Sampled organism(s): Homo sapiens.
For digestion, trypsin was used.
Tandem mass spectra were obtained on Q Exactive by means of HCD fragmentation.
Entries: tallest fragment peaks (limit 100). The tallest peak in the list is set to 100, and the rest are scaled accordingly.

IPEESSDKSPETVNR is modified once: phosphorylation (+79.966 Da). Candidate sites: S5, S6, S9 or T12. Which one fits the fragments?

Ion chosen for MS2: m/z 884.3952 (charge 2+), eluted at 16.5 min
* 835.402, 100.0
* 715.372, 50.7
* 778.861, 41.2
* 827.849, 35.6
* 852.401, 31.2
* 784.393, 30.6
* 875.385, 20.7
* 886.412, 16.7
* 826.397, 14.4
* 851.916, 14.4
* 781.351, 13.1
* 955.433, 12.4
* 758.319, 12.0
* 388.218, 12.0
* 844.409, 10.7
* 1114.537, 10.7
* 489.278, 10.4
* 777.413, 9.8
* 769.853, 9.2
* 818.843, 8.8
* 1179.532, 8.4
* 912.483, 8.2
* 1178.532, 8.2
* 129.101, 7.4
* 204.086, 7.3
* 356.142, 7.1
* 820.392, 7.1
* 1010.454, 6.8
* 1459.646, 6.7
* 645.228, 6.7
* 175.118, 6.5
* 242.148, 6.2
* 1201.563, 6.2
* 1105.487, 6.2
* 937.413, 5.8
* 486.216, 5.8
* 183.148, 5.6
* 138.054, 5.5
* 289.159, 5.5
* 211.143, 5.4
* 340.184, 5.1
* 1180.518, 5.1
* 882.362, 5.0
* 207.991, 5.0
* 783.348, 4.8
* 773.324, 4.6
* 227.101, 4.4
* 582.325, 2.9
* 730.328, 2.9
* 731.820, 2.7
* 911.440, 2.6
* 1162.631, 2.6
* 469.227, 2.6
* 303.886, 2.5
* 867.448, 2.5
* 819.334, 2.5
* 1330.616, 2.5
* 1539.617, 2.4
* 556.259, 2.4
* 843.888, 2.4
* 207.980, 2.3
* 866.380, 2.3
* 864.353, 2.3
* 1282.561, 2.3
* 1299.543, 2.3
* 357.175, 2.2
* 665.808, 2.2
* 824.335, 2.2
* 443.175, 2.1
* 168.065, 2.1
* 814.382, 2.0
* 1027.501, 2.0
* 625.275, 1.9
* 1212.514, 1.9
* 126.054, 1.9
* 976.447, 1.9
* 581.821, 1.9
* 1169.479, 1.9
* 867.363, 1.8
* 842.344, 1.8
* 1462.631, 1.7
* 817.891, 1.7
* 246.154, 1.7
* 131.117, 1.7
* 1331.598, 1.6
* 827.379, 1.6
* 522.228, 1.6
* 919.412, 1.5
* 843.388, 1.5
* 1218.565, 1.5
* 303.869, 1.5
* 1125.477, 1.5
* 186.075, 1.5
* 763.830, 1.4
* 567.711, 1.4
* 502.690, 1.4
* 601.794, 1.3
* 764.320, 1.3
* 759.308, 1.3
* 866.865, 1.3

Assigned site S9: IPEESSDKS[Phospho]PETVNR. When tested against b7 at 758.319, b8 at 886.412 and y8 at 1010.454, the placement at S9 holds and the placement at S6 does not. The site that agrees with y4 at 489.278 and y6 at 715.372 is S9 and not T12. Looking at b7 at 758.319, b8 at 886.412 and y8 at 1010.454, the match is with S9, not with S5.

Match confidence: 99%
Explained peaks: 175.118 -> y1, 289.159 -> y2, 489.278 -> y4, 715.372 -> y6, 882.362 -> y7, 1010.454 -> y8, 1125.477 -> y9, 1212.514 -> y10, 1299.543 -> y11, 827.849 -> y14^2, 211.143 -> b2, 340.184 -> b3, 469.227 -> b4, 556.259 -> b5, 758.319 -> b7, 886.412 -> b8, 784.393 -> y7-98, 864.353 -> y7-18, 912.483 -> y8-98, 1027.501 -> y9-98, 1114.537 -> y10-98, 1201.563 -> y11-98, 1330.616 -> y12-98, 665.808 -> y12-98^2, 1459.646 -> y13-98, 1539.617 -> y13-18, 730.328 -> y13-98^2, 778.861 -> y14-98^2, 818.843 -> y14-18^2, 819.334 -> y14-17^2, 625.275 -> b6-18, 955.433 -> b9-98, 1282.561 -> b12-98, 183.148 -> a2, 835.402 -> parent-98^2, 875.385 -> parent-18^2, 227.101 -> internal-PE, 356.142 -> internal-PEE, 443.175 -> internal-PEES, 645.228 -> internal-PEESSD